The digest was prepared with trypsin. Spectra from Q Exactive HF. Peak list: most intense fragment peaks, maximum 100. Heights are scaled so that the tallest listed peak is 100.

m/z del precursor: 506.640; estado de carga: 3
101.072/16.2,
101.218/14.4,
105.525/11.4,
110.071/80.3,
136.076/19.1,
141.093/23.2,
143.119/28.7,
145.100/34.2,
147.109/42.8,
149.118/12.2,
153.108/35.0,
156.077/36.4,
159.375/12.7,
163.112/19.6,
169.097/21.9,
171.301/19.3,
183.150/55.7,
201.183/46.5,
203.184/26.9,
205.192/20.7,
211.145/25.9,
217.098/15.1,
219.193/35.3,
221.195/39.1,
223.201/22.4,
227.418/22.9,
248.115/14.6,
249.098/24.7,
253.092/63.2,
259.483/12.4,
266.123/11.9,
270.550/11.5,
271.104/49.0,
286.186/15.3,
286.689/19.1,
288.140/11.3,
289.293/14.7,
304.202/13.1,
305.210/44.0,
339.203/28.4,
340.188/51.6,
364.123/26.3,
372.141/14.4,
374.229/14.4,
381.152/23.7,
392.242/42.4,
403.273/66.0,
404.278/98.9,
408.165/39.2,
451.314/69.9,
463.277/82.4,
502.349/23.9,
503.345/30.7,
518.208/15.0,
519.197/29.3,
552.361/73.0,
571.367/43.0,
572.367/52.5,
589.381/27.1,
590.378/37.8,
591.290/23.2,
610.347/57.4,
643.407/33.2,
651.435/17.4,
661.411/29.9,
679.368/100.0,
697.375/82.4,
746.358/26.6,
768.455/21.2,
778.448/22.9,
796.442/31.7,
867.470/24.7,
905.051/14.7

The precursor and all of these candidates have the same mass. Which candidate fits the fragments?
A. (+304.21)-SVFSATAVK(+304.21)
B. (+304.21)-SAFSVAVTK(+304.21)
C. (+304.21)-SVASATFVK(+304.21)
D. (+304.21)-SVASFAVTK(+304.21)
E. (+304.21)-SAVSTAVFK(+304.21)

Answer B: (+304.21)-SAFSVAVTK(+304.21).

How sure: very strong
Explained peaks:
b4-H2O 679.368
b2 463.277
b4 697.375
y2 552.361
y1 451.314
b3 610.347
whole tag 305.210
b1 392.242
b5 796.442
y3 651.435